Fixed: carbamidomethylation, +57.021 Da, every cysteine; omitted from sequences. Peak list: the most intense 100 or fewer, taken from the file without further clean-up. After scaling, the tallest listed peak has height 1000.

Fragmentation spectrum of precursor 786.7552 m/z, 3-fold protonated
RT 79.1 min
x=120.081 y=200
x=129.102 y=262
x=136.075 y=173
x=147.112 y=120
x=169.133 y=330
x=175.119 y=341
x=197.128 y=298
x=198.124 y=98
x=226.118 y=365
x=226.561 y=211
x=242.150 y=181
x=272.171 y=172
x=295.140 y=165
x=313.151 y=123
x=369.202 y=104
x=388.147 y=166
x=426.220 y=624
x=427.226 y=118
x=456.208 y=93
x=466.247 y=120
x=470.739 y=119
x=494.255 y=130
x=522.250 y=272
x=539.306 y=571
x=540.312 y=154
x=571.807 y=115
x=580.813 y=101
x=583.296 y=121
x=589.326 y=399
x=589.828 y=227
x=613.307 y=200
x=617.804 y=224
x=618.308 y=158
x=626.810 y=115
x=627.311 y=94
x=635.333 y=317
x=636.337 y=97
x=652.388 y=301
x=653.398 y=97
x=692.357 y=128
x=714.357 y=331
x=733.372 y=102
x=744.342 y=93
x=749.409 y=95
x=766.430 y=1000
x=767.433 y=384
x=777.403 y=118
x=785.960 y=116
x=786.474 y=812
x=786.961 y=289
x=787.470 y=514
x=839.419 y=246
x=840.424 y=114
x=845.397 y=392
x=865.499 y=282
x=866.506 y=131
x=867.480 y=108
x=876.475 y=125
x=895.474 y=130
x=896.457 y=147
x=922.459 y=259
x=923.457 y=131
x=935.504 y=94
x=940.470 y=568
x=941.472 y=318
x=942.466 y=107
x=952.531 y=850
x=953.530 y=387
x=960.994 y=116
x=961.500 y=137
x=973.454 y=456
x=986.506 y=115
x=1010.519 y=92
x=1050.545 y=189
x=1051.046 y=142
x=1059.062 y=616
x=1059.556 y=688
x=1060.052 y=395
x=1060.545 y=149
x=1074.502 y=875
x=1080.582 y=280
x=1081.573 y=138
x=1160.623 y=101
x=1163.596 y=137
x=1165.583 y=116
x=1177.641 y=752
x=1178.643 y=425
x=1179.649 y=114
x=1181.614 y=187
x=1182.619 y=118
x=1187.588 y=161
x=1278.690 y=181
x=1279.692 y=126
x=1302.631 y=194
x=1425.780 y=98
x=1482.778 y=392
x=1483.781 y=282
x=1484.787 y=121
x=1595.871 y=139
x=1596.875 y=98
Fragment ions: 175.12 y(1), 369.20 y(3), 426.22 y(4), 539.31 y(5), 652.39 y(6), 766.43 y(7), 865.50 y(8), 952.53 y(9), 1177.64 y(11), 589.33 y(11)²⁺, 1278.69 y(12), 1482.78 y(14), 1595.87 y(15), 895.47 y(17)²⁺, 960.99 y(18)²⁺, 1010.52 y(19)²⁺, 1059.06 y(20)²⁺, 242.15 b(3), 876.48 b(9), 1181.61 b(12), 749.41 y(7)-NH3, 935.50 y(9)-NH3, 1160.62 y(11)-NH3, 580.81 y(11)-NH3²⁺, 733.37 y(14)-NH3²⁺, 1050.55 y(20)-NH3²⁺, 1163.60 b(12)-H2O, 169.13 internal PV-CO, 197.13 internal PV, 198.12 internal PQ-CO, 226.12 internal PQ, 295.14 internal PQS-H2O, 313.15 internal PQS, 522.25 internal PVMGH, 635.33 internal PVMGHL, 120.08 immonium F, 427.23 y(4)+i, 540.31 y(5)+i, 589.83 y(11)²⁺+i, 636.34 internal PVMGHL+i, 767.43 y(7)+i, 866.51 y(8)+i, 953.53 y(9)+i, 961.50 y(18)²⁺+i, 1051.05 y(20)-NH3²⁺+i, 1059.56 y(20)²⁺+i, 1060.05 y(20)²⁺+2i, 1060.55 y(20)²⁺+3i, 1178.64 y(11)+i, 1179.65 y(11)+2i, 1182.62 b(12)+i, 1279.69 y(12)+i, 1483.78 y(14)+i, 1484.79 y(14)+2i, 1596.88 y(15)+i
Match: AGIPVMGHLGFTPQSVNLLGGHR (high, 99%)
PTMs: none; Chemical formula: C105H168N32O28S; Monoisotopic mass: 2357.2427 Da; Error: +0.5 ppm; Share of listed intensity explained: 60%; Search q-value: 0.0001; From protein: 3-methyl-2-oxobutanoate hydroxymethyltransferase (panB, H9UEL1); Residues: 129-151; Protein's organism: Fervidobacterium pennivorans

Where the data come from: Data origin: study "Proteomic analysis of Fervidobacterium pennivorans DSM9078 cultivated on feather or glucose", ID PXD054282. This one is from Fervidobacterium pennivorans DSM 9078. Sample conditions: strain: DSM 9078; genome: CP003260. Cleaved with trypsin. Measurements were performed with Orbitrap Exploris 480 as the instrument.